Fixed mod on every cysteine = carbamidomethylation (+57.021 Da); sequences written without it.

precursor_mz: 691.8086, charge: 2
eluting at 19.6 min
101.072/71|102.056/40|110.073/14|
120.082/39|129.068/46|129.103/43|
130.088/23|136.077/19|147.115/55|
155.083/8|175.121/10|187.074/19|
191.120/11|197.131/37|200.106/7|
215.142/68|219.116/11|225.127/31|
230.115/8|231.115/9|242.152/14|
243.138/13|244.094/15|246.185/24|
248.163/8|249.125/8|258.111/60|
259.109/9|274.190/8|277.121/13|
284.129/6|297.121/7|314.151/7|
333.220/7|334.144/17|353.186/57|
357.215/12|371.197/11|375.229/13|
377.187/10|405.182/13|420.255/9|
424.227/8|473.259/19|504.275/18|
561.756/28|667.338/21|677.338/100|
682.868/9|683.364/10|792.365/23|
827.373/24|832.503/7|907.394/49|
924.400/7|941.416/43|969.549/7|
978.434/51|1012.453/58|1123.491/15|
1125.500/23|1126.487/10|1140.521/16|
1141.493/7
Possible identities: {"AGEFADDPCSSVK": "99%"}
Elemental formula: C57H87N15O23S
Theoretical neutral mass: 1381.5820 Da
Precursor mass error: +14.9 ppm
Matched intensity: 54%
Bond coverage: 10 of 12
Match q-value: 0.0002
Protein match: Catenin alpha-1 (CTNNA1, P35221)
Protein positions: 108-120
Taxon: Homo sapiens
Order taken from the database: A1-G2, P8-C9
Peak assignments:
147.115  y1+ +K
246.185  y2+ +V
333.220  y3+ +S
420.255  y4+ +S
677.338  y6+ +PC
792.365  y7+ +D
907.394  y8+ +D
978.434  y9+ +A
1125.500  y10+ +F
129.068  b2+ +AG
258.111  b3+ +E
405.182  b4+ +F
129.103  y1-H2O+
130.088  y1-NH3+
101.072  a2+
230.115  a3+
377.187  a4+
187.074  int(GE)
191.120  int(FA-CO)
219.116  int(FA)
249.125  int(EF-CO)
259.109  int(EF-H2O)
277.121  int(EF)
334.144  int(GEF)
102.056  E immonium
120.082  F immonium

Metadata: Organism of origin: Homo sapiens. Sample details: strain: HK-2; material: cells. Proteins were digested with trypsin. Acquisition details: instrument Q Exactive, fragmentation HCD.